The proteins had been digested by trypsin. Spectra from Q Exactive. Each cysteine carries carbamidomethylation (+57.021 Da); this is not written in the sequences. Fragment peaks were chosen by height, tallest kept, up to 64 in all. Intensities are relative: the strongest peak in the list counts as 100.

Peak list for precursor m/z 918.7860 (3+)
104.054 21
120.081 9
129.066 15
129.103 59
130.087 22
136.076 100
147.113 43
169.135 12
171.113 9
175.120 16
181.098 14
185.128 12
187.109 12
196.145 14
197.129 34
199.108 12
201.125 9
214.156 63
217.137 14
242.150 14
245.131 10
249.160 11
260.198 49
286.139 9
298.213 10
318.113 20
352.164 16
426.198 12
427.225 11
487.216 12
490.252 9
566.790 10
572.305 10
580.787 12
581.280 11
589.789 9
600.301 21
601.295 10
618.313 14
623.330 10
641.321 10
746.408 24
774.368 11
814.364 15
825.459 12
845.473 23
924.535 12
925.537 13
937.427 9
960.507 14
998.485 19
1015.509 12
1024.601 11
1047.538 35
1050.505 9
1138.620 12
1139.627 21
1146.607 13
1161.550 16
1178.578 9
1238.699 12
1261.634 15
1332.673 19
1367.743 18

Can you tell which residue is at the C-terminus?
Lysine (K)

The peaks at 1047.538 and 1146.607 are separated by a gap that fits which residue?
The gap is 99.069, which matches valine (V), residue mass 99.068.

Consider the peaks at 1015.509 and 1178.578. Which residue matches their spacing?
Difference 163.069, in line with tyrosine (Y) (residue mass 163.063).

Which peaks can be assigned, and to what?
136.076	immonium Y
214.156	a2
129.103	y1-H2O
260.198	y2
147.113	y1
1047.538	y9
746.408	y6
845.473	y7
130.087	y1-NH3
104.054	immonium M
600.301	y5-H2O
318.113	internal-MAD
1332.673	y12
998.485	b10-NH3
1161.550	b11-NH3
1261.634	y11
814.364	b8-NH3
242.150	b2
217.137	internal-LM-CO
960.507	y8
618.313	y5
1146.607	y10
185.128	internal-LA
487.216	internal-KQDD
426.198	b4-H2O
580.787	b11-H2O++
1015.509	b10
187.109	internal-VS
581.280	b11-NH3++
641.321	b6-H2O
245.131	internal-LM
490.252	y4
201.125	internal-IS
286.139	internal-GDL
589.789	b11++
1178.578	b11

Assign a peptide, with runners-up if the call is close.
QISDSKGDLAYLMADVSDVKQDDIK (confidence 98%)